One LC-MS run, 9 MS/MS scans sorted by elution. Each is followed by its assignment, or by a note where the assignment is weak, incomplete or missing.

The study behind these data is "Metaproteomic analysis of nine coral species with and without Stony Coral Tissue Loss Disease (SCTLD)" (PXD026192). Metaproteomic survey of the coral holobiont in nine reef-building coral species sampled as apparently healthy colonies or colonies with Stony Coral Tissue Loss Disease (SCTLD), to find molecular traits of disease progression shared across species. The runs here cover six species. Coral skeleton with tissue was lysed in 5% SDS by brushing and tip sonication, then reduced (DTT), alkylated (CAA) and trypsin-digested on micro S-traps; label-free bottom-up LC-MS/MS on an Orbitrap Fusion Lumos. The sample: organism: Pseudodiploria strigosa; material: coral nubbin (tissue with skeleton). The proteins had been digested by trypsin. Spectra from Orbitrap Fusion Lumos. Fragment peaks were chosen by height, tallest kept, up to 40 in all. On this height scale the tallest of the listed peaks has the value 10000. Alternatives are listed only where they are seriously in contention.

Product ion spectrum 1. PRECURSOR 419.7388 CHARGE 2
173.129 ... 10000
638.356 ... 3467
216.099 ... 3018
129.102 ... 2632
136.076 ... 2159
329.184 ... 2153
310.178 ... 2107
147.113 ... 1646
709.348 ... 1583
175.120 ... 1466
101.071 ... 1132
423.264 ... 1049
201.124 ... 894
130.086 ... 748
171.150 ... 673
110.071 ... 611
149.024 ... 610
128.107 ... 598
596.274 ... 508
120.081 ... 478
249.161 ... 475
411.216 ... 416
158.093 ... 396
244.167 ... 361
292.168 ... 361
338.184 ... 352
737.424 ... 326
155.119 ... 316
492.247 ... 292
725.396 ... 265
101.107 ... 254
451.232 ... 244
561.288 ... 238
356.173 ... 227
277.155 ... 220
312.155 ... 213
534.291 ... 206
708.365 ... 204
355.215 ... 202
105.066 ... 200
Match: TVSQLYK [high]
Labelled peaks:
147.113 → y1
310.178 → y2
423.264 → y3
638.356 → y5
737.424 → y6
201.124 → b2
129.102 → y1-H2O
130.086 → y1-NH3
292.168 → y2-H2O
534.291 → y4-NH3
173.129 → a2
216.099 → internal SQ
249.161 → internal LY-CO
277.155 → internal LY
329.184 → internal SQL
492.247 → internal SQLY
101.071 → immonium Q
101.107 → immonium K
136.076 → immonium Y

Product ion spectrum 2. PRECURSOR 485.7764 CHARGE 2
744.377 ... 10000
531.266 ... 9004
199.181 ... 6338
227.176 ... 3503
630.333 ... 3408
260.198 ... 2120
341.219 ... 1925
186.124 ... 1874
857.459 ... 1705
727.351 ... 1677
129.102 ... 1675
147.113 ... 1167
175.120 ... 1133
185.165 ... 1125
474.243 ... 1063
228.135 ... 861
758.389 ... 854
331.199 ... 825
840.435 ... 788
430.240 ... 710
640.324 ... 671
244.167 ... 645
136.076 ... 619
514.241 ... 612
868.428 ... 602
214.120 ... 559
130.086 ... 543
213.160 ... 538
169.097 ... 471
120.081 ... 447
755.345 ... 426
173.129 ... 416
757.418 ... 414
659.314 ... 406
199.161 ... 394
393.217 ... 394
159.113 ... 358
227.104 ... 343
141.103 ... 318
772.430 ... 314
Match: ILNVGNQGR [high]
Labelled peaks:
175.120 → y1
474.243 → y4
531.266 → y5
630.333 → y6
744.377 → y7
857.459 → y8
227.176 → b2
341.219 → b3
514.241 → y5-NH3
727.351 → y7-NH3
840.435 → y8-NH3
199.181 → a2
186.124 → internal NV-CO
214.120 → internal NV
228.135 → internal LN

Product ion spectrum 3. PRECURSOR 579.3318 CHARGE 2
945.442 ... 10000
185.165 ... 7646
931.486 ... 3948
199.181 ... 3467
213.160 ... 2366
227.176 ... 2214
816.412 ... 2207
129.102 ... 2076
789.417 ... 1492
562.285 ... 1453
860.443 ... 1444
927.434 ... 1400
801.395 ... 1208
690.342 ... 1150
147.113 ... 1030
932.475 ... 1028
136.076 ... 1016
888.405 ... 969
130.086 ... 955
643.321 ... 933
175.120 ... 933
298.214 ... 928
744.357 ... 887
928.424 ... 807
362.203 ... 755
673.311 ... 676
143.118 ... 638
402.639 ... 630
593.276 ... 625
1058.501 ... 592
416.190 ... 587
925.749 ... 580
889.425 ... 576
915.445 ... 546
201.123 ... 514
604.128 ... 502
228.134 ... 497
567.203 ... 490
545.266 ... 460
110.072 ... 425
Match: not identified

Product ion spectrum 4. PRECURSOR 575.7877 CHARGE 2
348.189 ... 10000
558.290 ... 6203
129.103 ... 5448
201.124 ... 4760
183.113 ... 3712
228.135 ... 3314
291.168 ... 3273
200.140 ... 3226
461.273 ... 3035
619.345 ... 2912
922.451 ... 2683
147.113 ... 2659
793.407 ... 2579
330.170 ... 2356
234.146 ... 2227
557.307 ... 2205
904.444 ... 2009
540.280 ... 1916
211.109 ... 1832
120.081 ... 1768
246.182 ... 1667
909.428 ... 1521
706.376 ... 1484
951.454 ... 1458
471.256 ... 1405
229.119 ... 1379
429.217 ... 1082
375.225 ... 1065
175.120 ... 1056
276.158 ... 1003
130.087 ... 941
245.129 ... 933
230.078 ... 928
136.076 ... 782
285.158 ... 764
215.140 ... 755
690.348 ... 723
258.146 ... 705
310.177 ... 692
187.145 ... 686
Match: EVESSPFVEK [very high]
Labelled peaks:
147.113 → y1
276.158 → y2
375.225 → y3
619.345 → y5
310.177 → y5²⁺
706.376 → y6
793.407 → y7
922.451 → y8
229.119 → b2
129.103 → y1-H2O
130.087 → y1-NH3
258.146 → y2-H2O
904.444 → y8-H2O
211.109 → b2-H2O
201.124 → a2
330.170 → a3
120.081 → immonium F

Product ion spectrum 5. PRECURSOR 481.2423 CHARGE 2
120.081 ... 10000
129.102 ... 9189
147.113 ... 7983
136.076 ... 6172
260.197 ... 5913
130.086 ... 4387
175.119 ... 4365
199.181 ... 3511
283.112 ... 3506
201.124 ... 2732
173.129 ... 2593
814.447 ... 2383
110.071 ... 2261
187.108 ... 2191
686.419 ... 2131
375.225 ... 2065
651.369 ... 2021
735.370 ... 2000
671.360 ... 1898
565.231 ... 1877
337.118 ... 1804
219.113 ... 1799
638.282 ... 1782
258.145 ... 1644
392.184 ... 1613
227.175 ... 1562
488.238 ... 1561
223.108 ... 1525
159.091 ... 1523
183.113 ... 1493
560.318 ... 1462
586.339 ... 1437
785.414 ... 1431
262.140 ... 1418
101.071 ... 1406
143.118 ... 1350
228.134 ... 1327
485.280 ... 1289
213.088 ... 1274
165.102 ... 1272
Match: M(ox)YYLDLK [high]
Labelled peaks:
147.113 → y1
260.197 → y2
375.225 → y3
651.369 → y5
814.447 → y6
129.102 → y1-H2O
130.086 → y1-NH3
638.282 → b5-CH4SO
283.112 → a2
392.184 → internal YLD
136.076 → immonium Y

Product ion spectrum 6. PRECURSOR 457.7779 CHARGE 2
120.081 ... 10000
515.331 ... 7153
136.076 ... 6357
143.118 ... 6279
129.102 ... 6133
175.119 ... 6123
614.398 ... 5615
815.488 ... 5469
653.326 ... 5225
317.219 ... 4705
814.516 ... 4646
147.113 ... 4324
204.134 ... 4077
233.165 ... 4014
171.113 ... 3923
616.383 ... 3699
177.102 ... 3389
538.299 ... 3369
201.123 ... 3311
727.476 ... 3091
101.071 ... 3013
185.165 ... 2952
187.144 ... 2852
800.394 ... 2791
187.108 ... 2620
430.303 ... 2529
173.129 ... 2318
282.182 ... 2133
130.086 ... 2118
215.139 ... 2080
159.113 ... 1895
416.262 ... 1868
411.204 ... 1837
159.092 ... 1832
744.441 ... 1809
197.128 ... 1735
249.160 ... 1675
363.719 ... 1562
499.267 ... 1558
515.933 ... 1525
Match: none found

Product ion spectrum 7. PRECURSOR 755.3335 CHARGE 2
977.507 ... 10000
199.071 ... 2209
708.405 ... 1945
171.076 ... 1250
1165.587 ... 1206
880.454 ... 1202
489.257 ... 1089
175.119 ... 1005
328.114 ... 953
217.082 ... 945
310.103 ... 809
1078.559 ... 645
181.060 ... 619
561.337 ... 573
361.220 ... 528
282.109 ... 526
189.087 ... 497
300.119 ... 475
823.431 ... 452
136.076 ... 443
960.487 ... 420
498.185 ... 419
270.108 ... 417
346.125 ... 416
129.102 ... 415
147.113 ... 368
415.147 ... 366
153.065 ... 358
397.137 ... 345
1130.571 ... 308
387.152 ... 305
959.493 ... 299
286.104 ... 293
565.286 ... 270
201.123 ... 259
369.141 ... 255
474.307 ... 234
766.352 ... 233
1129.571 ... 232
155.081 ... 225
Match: no reliable match

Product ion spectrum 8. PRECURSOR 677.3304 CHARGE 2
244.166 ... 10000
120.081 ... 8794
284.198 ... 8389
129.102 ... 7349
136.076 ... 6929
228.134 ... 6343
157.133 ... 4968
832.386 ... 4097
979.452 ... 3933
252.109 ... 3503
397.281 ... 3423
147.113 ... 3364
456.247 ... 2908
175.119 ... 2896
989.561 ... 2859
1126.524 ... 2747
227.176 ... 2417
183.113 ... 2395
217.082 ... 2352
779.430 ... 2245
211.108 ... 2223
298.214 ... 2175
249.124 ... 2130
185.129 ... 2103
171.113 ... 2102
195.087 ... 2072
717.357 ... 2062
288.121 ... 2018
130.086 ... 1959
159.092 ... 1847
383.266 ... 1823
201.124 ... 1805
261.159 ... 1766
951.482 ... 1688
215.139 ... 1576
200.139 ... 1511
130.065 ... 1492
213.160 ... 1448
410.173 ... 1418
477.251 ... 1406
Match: LNFFNFDPDPK [high]
Labelled peaks:
147.113 → y1
244.166 → y2
456.247 → y4
832.386 → y7
979.452 → y8
1126.524 → y9
228.134 → b2
129.102 → y1-H2O
130.086 → y1-NH3
211.108 → b2-NH3
200.139 → a2
120.081 → immonium F

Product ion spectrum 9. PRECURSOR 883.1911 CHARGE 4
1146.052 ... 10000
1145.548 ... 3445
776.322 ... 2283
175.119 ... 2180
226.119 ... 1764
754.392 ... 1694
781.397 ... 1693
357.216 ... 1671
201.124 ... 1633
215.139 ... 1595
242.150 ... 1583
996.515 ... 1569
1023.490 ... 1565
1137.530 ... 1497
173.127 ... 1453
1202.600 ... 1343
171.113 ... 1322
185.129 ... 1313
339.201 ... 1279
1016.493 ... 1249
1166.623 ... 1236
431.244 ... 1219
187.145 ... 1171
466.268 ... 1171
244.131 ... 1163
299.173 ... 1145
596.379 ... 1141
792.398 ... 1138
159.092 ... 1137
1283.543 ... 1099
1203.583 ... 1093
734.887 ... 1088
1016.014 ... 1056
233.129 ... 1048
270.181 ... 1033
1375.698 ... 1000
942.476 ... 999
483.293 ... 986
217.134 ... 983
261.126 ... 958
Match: not identified